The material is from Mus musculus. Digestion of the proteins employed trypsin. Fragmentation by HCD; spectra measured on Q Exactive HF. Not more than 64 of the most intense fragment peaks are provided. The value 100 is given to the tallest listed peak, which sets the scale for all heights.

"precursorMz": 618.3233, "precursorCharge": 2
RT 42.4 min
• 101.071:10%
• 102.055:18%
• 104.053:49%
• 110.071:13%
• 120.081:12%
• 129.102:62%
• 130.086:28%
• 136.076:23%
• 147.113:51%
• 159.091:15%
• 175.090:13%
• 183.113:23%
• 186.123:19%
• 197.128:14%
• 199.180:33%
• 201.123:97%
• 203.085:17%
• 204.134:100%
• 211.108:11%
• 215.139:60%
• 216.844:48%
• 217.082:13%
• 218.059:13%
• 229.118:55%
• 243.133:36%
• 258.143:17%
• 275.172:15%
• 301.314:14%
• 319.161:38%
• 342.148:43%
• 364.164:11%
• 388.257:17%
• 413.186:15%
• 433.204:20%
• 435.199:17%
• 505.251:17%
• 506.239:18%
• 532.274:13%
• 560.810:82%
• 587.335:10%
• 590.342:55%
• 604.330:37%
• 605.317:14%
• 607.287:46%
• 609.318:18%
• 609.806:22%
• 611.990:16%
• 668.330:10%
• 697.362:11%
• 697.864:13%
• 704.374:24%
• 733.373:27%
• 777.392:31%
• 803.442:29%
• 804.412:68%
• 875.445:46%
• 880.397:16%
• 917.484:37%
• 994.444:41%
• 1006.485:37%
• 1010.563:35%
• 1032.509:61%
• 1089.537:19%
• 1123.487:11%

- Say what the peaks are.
  147.113 -> y1 | 204.134 -> y2 | 319.161 -> y3 | 433.204 -> y4 | 532.274 -> y5 | 560.810 -> y10(2+) | 704.374 -> b6 | 803.442 -> b7 | 917.484 -> b8 | 1032.509 -> b9 | 1089.537 -> b10 | 129.102 -> y1-18 | 130.086 -> y1-17 | 186.123 -> y2-18 | 609.318 -> p-18(2+) | 609.806 -> p-17(2+) | 136.076 -> imm. Y

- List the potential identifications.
  * DGYRLVVNDGK (99%)
Probably mixed in: LENCGITAANCK, charge 2, m/z 618.79; its peaks: 243.133 -> b2 | 364.164 -> y3 | 435.199 -> y4 | 506.239 -> y5 | 607.287 -> y6 | 777.392 -> y8 | 880.397 -> y9 | 994.444 -> y10 | 1123.487 -> y11